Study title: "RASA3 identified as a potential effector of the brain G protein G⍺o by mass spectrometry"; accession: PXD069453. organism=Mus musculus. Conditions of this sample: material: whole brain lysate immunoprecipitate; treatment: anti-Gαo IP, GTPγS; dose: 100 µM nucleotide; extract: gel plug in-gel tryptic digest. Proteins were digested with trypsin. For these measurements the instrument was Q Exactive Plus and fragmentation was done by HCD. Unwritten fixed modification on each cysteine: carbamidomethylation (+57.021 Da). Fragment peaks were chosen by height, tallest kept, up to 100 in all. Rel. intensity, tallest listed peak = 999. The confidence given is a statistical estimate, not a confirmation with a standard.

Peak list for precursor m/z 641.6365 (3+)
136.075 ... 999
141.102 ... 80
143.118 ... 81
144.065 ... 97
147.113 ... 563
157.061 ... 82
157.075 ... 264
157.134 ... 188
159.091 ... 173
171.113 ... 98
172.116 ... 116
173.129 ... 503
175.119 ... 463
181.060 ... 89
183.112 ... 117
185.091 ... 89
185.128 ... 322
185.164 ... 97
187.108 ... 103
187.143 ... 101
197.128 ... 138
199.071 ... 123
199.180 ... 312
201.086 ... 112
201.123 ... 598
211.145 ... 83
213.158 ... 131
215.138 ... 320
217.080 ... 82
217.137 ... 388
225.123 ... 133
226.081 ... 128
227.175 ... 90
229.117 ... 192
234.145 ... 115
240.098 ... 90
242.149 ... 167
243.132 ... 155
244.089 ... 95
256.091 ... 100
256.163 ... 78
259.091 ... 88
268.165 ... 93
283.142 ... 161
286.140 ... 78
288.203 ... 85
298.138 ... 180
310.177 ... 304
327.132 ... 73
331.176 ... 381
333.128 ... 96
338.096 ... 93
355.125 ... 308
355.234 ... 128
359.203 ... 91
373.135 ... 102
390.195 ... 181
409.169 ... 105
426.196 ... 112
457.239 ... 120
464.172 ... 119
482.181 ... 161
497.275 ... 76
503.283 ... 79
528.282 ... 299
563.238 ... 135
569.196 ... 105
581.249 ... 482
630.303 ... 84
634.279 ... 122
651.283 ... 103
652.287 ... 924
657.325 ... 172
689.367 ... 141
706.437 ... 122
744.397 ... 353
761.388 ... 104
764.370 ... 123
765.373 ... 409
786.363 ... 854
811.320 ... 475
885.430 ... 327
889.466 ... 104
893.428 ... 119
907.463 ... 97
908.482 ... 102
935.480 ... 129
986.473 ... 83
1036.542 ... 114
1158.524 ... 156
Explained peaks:
ion	m/z
y1 +K	147.113
y2 +Y	310.177
y3 +F	457.239
y4 +A	528.282
y5 +E	657.325
y6 +E	786.363
y7 +V	885.430
y8 +T	986.473
y10 +GD	1158.524
b1 +(ac)-N	157.061
b4 +HGM	482.181
b5 +V	581.249
b6 +A	652.287
b7 +L	765.373
b3-H2O	333.128
b4-H2O	464.172
b5-H2O	563.238
b6-H2O	634.279
internal ALG	242.149
internal LGD	286.140
imm. Y	136.075
Putative peptide: (ac)-NHGMVALGDTVEEAFYK
P(correct): 90%
Chemical formula: C85H127N21O28S
Theoretical neutral mass: 1921.8880 Da
Mass error: -0.2 ppm
Explained intensity: 38%
Cleavages seen: 13 of 16
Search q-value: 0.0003
Order not fixed by the main ion series: H2-M4, G8-D9